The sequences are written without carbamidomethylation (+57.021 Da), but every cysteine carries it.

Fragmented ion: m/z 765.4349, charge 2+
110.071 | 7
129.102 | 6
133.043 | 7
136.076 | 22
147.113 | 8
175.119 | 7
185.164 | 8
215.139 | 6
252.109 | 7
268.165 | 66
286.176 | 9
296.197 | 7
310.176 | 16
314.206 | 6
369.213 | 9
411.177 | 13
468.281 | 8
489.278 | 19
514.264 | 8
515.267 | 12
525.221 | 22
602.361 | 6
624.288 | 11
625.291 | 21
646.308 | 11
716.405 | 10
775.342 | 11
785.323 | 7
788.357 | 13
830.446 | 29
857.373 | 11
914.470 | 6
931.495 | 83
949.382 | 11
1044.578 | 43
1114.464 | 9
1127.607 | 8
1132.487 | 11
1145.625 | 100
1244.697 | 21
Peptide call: ATLVTITNNIGSVAR (firm)
Modifications: none | Molecular formula: C65H116N20O22 | Share of listed intensity explained: 62% | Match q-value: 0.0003 | Measured neutral mass: 1528.855 Da | Order not shown by the fragments: A1-L3, G11-A14
Marked peaks: y1 at 175.119, y5 at 489.278, y6 at 602.361, y7 at 716.405, y8 at 830.446, y9 at 931.495, y10 at 1044.578, y11 at 1145.625, y12 at 1244.697, b3 at 286.176, y9-17 at 914.470, y11-18 at 1127.607, b3-18 at 268.165, b5-18 at 468.281, int TL at 215.139, int TLV-18 at 296.197, int TLV at 314.206

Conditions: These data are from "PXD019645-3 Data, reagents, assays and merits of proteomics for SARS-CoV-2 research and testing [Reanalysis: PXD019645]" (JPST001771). The study provides deep proteomes of cell line models used in SARS-CoV-2 research (Calu-3, Caco-2, ACE2-transfected A549, Vero E6) and follows proteome changes upon SARS-CoV-2 infection of Vero E6 cells. It also builds spectral libraries for DIA and PRM assays of viral proteins. Recorded for this sample: material: cells. Proteins were subjected to digestion with trypsin. Tandem mass spectra were obtained on Orbitrap Fusion Lumos.